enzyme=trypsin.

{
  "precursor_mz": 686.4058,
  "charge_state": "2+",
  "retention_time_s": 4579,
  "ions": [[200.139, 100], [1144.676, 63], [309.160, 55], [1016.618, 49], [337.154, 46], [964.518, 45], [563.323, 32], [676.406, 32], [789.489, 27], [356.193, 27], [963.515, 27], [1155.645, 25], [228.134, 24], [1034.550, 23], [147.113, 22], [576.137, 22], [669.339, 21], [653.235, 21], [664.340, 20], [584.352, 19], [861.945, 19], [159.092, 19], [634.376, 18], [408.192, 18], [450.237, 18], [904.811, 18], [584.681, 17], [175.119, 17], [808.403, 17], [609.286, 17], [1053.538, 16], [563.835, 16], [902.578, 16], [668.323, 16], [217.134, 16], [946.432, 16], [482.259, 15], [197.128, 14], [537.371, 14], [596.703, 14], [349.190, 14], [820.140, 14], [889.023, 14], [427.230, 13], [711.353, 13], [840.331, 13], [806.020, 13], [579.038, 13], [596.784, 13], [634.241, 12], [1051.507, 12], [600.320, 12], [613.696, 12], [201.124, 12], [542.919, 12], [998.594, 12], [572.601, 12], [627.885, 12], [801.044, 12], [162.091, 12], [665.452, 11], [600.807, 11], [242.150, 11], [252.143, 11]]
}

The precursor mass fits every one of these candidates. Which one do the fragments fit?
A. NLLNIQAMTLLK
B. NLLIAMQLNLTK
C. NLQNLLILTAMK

Pick C, NLQNLLILTAMK.

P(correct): 99%
Annotation: y1 (147.113), a2 (200.139), b2 (228.134), y3 (349.190), b3 (356.193), y4 (450.237), y5 (563.323), y10-H2O²⁺ (563.835), y6 (676.406), y7 (789.489), y8 (902.578), y9 (1016.618), y10 (1144.676)